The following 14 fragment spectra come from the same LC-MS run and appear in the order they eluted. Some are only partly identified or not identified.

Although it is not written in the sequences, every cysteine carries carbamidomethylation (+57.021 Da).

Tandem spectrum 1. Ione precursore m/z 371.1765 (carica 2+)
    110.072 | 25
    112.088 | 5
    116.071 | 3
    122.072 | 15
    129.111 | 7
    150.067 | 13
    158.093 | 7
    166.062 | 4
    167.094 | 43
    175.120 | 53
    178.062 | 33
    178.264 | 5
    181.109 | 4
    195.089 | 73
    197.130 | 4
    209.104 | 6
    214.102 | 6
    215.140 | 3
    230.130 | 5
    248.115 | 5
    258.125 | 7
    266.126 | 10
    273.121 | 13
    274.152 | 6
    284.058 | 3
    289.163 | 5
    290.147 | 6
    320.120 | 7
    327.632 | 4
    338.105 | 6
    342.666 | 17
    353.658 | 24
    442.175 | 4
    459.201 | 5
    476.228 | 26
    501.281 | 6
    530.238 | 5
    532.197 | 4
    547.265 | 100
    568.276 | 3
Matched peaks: none
Call: unassigned

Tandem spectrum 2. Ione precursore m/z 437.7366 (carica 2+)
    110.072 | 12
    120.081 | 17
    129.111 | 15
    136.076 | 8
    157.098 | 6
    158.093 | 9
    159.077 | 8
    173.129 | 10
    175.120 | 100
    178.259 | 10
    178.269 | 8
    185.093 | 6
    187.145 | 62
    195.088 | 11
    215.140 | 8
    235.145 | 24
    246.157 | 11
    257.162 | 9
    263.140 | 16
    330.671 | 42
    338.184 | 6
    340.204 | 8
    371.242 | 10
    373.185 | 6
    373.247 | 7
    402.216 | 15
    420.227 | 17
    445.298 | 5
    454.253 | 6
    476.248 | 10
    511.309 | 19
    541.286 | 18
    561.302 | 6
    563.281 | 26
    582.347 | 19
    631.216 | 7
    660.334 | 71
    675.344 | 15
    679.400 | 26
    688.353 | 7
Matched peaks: 175.12 = y1 | 246.16 = y2 | 476.25 = y4 | 563.28 = y5 | 660.33 = y6 | 330.67 = y6++ | 215.14 = b2 | 158.09 = y1-NH3 | 187.15 = a2 | 157.10 = internal PS-CO | 185.09 = internal PS
Call: TIPSTEAR
How sure: probable, 85%
Precursor mass error: +3.5 ppm; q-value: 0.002; Protein: Hypothetical conserved protein (RHE_CH01242, Q2KAT9); Organism: Rhizobium etli

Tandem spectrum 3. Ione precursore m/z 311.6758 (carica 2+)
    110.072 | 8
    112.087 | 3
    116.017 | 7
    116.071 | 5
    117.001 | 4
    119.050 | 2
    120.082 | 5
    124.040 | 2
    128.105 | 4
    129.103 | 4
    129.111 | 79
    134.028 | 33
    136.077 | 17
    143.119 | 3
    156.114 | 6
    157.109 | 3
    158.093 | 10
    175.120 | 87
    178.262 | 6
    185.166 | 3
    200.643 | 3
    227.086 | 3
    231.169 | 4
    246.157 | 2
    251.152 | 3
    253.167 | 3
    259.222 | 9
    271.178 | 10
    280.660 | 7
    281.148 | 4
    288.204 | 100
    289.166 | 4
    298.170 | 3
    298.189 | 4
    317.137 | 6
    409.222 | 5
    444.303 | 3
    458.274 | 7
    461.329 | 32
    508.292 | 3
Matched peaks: none
Call: none found

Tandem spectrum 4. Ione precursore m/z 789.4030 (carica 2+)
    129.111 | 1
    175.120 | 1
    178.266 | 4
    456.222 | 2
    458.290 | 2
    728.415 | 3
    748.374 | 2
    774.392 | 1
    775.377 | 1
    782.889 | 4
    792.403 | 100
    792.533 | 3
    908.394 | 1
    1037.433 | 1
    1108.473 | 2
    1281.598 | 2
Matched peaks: none
Call: unassigned

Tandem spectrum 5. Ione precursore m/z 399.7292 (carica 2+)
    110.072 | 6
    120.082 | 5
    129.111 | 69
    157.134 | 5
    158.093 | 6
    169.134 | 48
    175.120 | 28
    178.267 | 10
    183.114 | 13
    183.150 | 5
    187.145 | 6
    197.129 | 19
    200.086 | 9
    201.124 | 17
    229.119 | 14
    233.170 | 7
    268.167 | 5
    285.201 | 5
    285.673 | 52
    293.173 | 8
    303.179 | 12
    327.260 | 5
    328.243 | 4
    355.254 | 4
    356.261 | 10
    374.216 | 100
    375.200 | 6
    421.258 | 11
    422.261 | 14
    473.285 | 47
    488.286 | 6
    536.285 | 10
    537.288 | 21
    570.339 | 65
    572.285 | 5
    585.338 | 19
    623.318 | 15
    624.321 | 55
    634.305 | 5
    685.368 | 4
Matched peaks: 175.12 = y1 | 303.18 = y3 | 374.22 = y4 | 473.29 = y5 | 570.34 = y6 | 285.67 = y6++ | 685.37 = y7 | 229.12 = b2 | 158.09 = y1-NH3 | 201.12 = a2 | 169.13 = internal PV-CO | 197.13 = internal PV | 268.17 = internal PVA
Call: LDPVAAGR
How sure: confident, 98%
Precursor mass error: +5.4 ppm; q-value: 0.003; Protein: Glutamate synthase large subunit 2 protein (glxD, Q2JZV2); Organism: Rhizobium etli

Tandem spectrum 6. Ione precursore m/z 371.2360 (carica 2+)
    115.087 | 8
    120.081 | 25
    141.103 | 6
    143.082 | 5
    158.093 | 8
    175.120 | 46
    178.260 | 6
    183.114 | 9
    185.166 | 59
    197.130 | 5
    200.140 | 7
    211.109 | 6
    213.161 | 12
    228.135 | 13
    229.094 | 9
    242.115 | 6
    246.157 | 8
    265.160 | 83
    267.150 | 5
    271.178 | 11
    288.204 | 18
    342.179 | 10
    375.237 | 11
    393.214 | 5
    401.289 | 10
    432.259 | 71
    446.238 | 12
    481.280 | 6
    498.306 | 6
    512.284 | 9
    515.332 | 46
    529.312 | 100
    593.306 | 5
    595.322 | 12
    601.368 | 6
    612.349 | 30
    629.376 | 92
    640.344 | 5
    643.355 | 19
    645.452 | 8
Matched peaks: 175.12 = y1 | 288.20 = y2 | 375.24 = y3 | 432.26 = y4 | 529.31 = y5 | 265.16 = y5++ | 213.16 = b2 | 158.09 = y1-NH3 | 271.18 = y2-NH3 | 512.28 = y5-NH3 | 185.17 = a2 | 197.13 = internal VP | 242.12 = internal PGS
Call: LVPGSIR
How sure: probable, 90%
Precursor mass error: +4.0 ppm; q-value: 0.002; Protein: Superoxide dismutase SodM-like protein (RHE_CH02717, Q2K6P8); Organism: Rhizobium etli

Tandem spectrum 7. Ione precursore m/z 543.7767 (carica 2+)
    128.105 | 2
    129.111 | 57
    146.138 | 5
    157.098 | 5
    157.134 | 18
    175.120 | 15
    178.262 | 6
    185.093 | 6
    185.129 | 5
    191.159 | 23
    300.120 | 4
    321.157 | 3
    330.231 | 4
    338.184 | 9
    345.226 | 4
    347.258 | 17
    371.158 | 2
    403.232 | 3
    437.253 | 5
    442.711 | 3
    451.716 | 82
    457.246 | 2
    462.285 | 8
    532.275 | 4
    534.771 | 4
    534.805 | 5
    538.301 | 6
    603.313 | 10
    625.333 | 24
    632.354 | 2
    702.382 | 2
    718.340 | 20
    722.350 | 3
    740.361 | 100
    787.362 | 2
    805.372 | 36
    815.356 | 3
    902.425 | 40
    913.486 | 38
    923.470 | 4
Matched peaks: 175.12 = y1 | 403.23 = y3 | 532.28 = y4 | 603.31 = y5 | 718.34 = y6 | 805.37 = y7 | 902.43 = y8 | 451.72 = y8++ | 185.13 = b2 | 787.36 = y7-H2O | 442.71 = y8-H2O++ | 157.13 = a2 | 534.77 = parent-H2O++ | 157.10 = internal PS-CO | 185.09 = internal PS | 300.12 = internal PSD | 371.16 = internal PSDA
Call: ALPSDAEVER
How sure: probable, 85%
Lower-ranked matches: ALPSDAEIDR, unlikely, 15%
Precursor mass error: +3.3 ppm; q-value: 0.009; Protein: Hypothetical conserved protein (RHE_CH00538, Q2KCT0); Organism: Rhizobium etli

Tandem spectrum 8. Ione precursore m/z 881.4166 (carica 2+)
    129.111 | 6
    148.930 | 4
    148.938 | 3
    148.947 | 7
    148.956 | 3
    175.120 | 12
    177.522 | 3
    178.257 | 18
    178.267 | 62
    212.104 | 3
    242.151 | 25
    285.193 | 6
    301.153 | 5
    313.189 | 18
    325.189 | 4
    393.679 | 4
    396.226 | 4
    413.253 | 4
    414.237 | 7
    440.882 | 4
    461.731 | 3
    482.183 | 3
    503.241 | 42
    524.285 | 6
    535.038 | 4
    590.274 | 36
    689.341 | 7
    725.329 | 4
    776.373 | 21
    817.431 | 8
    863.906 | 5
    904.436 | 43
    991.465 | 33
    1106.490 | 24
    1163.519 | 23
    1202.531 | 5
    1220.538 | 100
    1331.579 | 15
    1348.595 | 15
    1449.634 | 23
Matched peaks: 175.12 = y1 | 503.24 = y4 | 590.27 = y5 | 689.34 = y6 | 776.37 = y7 | 904.44 = y9 | 991.47 = y10 | 1348.60 = y14 | 1449.63 = y15 | 725.33 = y15++ | 242.15 = b3 | 313.19 = b4 | 414.24 = b5 | 1202.53 = y13-NH3 | 1331.58 = y14-NH3 | 396.23 = b5-H2O | 285.19 = a4
Call: GALATEGGNSGASVSPACR
How sure: confident, 99%
Precursor mass error: +4.2 ppm; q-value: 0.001; Protein: Uncharacterized protein (GGE46_002566, A0A7W6V9B5); Organism: Rhizobium etli

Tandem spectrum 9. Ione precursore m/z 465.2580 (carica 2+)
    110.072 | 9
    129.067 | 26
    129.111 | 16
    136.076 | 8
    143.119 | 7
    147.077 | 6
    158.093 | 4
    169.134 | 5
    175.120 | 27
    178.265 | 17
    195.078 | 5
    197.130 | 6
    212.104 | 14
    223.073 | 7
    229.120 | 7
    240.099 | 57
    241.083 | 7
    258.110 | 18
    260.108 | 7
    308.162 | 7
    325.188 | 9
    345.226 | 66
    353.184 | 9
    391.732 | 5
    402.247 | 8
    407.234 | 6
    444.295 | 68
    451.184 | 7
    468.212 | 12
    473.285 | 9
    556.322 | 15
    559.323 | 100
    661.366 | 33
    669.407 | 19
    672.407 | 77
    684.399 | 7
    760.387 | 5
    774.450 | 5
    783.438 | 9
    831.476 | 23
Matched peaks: 175.12 = y1 | 345.23 = y3 | 444.30 = y4 | 559.32 = y5 | 672.41 = y6 | 258.11 = b2 | 158.09 = y1-NH3 | 783.44 = y7-NH3 | 391.73 = y7-H2O++ | 240.10 = b2-H2O | 241.08 = b2-NH3 | 353.18 = b3-H2O | 468.21 = b4-H2O | 229.12 = internal ID
Call: EQIDVGIR
How sure: probable, 95%
Precursor mass error: +3.9 ppm; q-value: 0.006; Protein: Probable transcriptional regulator protein, LysR family (RHE_CH03127, Q2K5J3); Organism: Rhizobium etli
Probable co-eluting peptide: VGLTSAGLGR [z=2] - 402.25 = y4 | 473.29 = y5 | 661.37 = y7 | 774.45 = y8 | 831.48 = y9

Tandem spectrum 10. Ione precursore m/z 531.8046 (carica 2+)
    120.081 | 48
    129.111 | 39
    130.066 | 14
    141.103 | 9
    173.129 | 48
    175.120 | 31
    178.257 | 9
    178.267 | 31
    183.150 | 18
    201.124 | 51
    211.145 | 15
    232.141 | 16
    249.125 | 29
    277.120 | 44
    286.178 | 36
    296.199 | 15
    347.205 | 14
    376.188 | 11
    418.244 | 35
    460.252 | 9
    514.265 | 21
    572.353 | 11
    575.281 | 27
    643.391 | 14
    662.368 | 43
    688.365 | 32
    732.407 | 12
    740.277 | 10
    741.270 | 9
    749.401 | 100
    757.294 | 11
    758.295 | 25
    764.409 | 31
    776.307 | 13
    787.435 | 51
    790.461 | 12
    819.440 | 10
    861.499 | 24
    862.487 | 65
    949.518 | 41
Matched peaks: 175.12 = y1 | 347.21 = y3 | 418.24 = y4 | 662.37 = y6 | 749.40 = y7 | 862.49 = y8 | 949.52 = y9 | 201.12 = b2 | 787.44 = b8 | 296.20 = b3-H2O | 173.13 = a2
Call: LSLSMLAATR
How sure: confident, 99%
Precursor mass error: +4.1 ppm; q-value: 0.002; Protein: Probable transcriptional regulator protein, LacI family (RHE_PF00087, Q2JZK6); Organism: Rhizobium etli
Probable co-eluting peptide: FEVIDLDGR [z=2] - 232.14 = y2 | 277.12 = b2 | 376.19 = b3 | 460.25 = y4 | 575.28 = y5 | 688.37 = y6

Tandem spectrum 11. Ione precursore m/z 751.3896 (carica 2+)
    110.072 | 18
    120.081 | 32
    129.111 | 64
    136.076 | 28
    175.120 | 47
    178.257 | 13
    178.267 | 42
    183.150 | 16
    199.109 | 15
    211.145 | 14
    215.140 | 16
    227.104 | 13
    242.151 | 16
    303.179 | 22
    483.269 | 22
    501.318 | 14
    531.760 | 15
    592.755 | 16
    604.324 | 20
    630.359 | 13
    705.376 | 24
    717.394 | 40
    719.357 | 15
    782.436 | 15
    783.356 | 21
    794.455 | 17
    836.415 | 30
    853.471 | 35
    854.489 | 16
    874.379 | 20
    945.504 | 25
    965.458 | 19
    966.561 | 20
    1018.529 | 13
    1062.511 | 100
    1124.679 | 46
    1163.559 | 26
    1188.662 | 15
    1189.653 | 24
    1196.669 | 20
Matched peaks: none
Call: unassigned

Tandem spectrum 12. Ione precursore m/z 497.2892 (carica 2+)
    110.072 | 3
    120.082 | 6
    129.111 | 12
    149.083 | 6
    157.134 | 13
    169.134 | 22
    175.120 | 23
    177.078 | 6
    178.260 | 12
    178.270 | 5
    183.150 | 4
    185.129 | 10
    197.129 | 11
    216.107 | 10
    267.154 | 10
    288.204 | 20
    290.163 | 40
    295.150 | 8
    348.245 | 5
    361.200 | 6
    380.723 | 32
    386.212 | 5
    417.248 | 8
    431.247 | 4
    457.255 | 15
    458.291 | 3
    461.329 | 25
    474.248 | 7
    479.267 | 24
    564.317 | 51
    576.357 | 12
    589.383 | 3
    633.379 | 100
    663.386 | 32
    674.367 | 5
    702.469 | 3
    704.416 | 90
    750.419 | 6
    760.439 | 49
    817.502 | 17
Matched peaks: none
Call: not identified

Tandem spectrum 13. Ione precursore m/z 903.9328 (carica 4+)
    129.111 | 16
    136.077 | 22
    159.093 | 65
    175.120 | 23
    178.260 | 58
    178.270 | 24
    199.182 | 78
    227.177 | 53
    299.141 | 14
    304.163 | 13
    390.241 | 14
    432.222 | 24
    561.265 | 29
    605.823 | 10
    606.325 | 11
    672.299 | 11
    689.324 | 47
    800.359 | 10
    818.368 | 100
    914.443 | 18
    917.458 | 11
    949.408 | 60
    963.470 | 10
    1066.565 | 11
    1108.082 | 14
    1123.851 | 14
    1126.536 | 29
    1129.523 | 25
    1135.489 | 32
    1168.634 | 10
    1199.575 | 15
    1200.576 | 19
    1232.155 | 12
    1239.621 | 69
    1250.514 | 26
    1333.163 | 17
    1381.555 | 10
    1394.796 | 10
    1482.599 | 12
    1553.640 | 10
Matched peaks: none
Call: none found

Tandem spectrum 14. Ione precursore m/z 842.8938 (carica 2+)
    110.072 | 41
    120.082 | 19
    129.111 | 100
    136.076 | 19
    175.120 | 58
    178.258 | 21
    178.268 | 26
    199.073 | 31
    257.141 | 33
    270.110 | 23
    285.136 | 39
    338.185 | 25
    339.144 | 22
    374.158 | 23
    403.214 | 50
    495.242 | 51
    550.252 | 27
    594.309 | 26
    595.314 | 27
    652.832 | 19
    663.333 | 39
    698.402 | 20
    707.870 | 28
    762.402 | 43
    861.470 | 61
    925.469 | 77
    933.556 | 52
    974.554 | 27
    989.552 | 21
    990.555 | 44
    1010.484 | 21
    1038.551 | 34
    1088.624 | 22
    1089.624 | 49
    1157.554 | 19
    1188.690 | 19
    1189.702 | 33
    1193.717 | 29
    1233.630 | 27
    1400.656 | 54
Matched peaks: 175.12 = y1 | 403.21 = y3 | 550.25 = y4 | 663.33 = y5 | 762.40 = y6 | 925.47 = y7 | 1038.55 = y8 | 698.40 = y6-CH4SO | 861.47 = y7-CH4SO | 974.55 = y8-CH4SO | 199.07 = b2-H2O | 270.11 = b3-H2O | 136.08 = imm(Y)
Call: DTAGDDALYVLM(+15.99)PMR as its M+1 isotope
How sure: probable, 90%

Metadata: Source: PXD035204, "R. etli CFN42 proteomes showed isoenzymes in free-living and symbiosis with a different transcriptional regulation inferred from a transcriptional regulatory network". The origin of the sample is Rhizobium etli CFN 42. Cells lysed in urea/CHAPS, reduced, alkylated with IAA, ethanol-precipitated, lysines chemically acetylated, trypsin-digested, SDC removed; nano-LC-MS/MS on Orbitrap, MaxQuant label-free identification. Experimental condition: strain: CFN42; material: bacteroids from root nodules; setting: symbiosis with Phaseolus vulgaris; time: 18 days post-inoculation. Protease used: trypsin. Instrument and fragmentation method: LTQ, HCD.